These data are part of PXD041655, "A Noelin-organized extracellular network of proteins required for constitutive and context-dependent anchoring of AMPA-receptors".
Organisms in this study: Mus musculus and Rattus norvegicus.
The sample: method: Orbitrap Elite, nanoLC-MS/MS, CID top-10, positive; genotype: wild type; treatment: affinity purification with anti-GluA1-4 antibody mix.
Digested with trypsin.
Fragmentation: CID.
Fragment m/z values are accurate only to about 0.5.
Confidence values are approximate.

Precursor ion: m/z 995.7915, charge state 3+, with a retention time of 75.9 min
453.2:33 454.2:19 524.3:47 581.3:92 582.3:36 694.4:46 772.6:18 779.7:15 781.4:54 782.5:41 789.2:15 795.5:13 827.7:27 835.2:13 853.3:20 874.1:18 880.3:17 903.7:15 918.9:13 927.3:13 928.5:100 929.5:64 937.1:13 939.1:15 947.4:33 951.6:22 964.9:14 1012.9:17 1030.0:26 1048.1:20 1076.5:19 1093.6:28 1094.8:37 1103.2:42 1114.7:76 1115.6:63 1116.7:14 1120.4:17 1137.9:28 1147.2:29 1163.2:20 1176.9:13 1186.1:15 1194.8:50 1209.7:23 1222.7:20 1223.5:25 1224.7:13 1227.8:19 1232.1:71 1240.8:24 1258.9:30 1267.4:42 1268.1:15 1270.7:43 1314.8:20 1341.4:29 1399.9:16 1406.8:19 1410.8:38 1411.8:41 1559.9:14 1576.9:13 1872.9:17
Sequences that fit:
#1 ETQSSESTNEFGIFNSLWFSLGAFMR | almost certain
Mass error: -4.2 ppm; Bonds covered: 9 of 25; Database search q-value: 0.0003; From protein: Glutamate receptor (Gria2, Q4LG64); Location: 582-607; Protein's organism: Mus musculus; Observed mass: 2984.353 Da
Interpreted peaks:
- 453.2: y3+
- 524.3: y4+
- 581.3: y5+
- 694.4: y6+
- 781.4: y7+
- 928.5: y8+
- 1114.7: y9+
- 1270.7: y22++
- 880.3: b16++
- 1103.2: b19++
- 1267.4: b23++
- 1209.7: y10-H2O+
- 1076.5: b10-NH3+
- 1223.5: b11-NH3+
- 1222.7: b22-H2O++
- 779.7: b14++ or y13-H2O++
- 947.4: y16++ or b9-NH3+
- 1410.8: b13+ or y12-H2O+
- 582.3: y5+ 13C
- 929.5: y8+ 13C
- 1115.6: y9+ 13C
- 1224.7: b11-NH3+ 13C